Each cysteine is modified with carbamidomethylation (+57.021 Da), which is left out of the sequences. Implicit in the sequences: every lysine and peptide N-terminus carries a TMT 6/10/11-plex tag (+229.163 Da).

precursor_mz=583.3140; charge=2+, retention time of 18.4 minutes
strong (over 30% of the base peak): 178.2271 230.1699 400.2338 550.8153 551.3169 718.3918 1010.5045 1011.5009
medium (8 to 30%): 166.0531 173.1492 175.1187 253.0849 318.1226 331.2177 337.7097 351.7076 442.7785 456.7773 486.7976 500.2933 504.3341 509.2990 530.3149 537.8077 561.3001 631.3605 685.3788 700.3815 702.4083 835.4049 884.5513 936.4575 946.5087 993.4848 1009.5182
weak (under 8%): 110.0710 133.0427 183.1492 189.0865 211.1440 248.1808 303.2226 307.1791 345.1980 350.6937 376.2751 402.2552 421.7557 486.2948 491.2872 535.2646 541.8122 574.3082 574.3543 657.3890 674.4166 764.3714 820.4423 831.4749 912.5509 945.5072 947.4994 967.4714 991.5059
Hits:
1. TAQTSICR	confident
Elemental formula: C44[13C]4H85N14[15N]O16S
Monoisotopic mass: 1164.6124 Da
Precursor error: +0.9 ppm
Share of listed intensity explained: 23%
Order not fixed by the main ion series: none
Explained peaks:
  133.04 imm. C(cam)
  175.12 y(1)
  230.17 cleaved tag
  303.22 a(1)
  318.12 y(2)-NH3
  331.22 b(1)
  402.26 b(2)
  530.31 b(3)
  535.26 y(4)
  574.31 precursor-H2O++
  631.36 b(4)
  700.38 b(5)-H2O
  718.39 b(5)
  764.37 y(6)
  831.47 b(6)
  835.40 y(7)
  991.51 b(7)

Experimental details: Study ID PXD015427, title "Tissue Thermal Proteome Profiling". The sample is from Rattus norvegicus. Peptides were generated by digestion with trypsin. Instrument used: Q Exactive. Fragmentation used: HCD.